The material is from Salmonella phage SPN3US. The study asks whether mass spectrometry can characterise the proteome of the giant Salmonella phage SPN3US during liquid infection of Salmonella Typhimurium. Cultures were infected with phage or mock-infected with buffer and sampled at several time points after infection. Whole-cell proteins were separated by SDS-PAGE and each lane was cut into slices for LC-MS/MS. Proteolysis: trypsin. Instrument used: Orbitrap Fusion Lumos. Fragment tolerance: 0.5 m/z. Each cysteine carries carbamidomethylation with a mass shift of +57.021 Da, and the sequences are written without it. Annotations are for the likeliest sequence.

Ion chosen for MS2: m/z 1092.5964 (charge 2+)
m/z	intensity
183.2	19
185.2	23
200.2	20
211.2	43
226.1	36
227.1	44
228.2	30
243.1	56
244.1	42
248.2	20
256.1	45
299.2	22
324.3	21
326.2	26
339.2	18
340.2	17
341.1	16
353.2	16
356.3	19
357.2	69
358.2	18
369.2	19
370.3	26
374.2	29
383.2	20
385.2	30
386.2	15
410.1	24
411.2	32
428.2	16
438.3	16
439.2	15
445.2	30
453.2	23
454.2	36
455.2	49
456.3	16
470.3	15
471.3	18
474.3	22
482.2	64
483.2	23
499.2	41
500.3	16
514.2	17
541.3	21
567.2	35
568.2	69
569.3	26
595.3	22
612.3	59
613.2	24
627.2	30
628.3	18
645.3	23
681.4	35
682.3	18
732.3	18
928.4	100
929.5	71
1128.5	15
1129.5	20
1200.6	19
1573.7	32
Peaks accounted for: 248.2 y2+, 474.3 y4+, 732.3 y6+, 928.4 y8+, 1128.5 y10+, 256.1 b3+, 385.2 b4+, 499.2 b5+, 612.3 b6+, 482.2 b5-NH3+, 595.3 b6-NH3+, 357.2 a4+, 471.3 a5+, 681.4 a7+, 483.2 b5-NH3+ M+1, 500.3 b5+ M+1, 613.2 b6+ M+1, 929.5 y8+ M+1
Candidates, best first:
* AALENLPEFASLPVEELITK	90%
PTMs: none
Chemical formula: C100H162N22O32
Error: +2.6 ppm
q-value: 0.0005
Residues the ladder does not order: A1-L3, P7-A10, S11-L12, P13-V14, T19-K20